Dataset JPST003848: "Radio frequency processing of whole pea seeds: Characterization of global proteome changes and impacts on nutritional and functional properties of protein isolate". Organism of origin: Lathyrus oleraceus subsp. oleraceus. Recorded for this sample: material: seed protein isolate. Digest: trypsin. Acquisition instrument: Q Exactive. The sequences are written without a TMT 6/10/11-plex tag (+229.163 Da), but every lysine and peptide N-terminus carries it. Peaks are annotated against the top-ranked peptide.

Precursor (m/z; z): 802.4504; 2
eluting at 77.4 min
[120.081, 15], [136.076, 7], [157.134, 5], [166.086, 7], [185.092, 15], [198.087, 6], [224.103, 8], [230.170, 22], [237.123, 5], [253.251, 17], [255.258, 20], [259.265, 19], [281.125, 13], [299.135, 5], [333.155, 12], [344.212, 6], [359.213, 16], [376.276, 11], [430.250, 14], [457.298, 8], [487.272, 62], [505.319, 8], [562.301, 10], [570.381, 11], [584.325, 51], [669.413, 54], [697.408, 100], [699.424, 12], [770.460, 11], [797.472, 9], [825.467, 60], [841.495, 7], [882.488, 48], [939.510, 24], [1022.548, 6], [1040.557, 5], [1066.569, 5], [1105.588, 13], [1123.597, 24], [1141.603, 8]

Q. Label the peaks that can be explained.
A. 120.081 (immonium F), 166.086 (y1), 230.170 (whole tag), 237.123 (y2), 359.213 (b1), 430.250 (b2), 487.272 (b3), 584.325 (b4), 669.413 (a5), 697.408 (b5), 797.472 (a6), 825.467 (b6), 882.488 (b7), 939.510 (b8), 1022.548 (b9-H2O), 1040.557 (b9), 1123.597 (b10-H2O), 1141.603 (b10)

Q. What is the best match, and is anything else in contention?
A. EAGPIQGGTTIIAF
Confidence: 99%

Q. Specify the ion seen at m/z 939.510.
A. The identity of the m/z 939.510 peak is b8: the first 8 residues (EAGPIQGG), charge 1+.

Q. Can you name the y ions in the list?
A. y1 and y2.

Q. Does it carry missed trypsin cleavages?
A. None.

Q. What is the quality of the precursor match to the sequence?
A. Calc. m/z 802.4483, error +2.6 ppm.